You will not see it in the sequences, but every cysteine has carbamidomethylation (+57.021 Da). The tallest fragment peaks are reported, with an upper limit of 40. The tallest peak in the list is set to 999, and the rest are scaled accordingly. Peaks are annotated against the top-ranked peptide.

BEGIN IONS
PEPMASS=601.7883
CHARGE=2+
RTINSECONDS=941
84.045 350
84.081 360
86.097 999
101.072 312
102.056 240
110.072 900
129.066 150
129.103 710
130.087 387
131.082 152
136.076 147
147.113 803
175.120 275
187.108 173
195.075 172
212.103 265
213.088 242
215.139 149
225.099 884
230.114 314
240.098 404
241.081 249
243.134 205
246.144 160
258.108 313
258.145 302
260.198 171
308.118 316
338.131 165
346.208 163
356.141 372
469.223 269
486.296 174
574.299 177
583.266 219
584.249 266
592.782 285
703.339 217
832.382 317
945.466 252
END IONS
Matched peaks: 147.113 y1 +K; 346.208 y3 +AQ; 574.299 y5 +NN; 703.339 y6 +E; 832.382 y7 +E; 945.466 y8 +L; 258.108 b2 +QE; 129.103 y1-H2O; 130.087 y1-NH3; 258.145 y2-NH3; 240.098 b2-H2O; 241.081 b2-NH3; 101.072 a1; 230.114 a2; 592.782 precursor-H2O^2+; 215.139 internal-EL-CO; 243.134 internal-EL; 84.045 imm E-H2O; 84.081 imm K-NH3; 86.097 imm L/I; 102.056 imm E
Candidate peptides: {"QELEENNAQK": "confident, 99%"}
Modified residues: none
Chemical formula: C48H79N15O21
Monoisotopic mass: 1201.5575 Da
Mass error: +3.8 ppm
Bond coverage: 6 of 9
Organism: Caenorhabditis elegans
Measured neutral mass: 1201.562 Da

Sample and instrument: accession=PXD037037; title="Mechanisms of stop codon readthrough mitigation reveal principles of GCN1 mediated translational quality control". Species in the dataset: Caenorhabditis elegans and Homo sapiens. Digestion of the proteins employed trypsin. Instrument and fragmentation method: Q Exactive HF, HCD.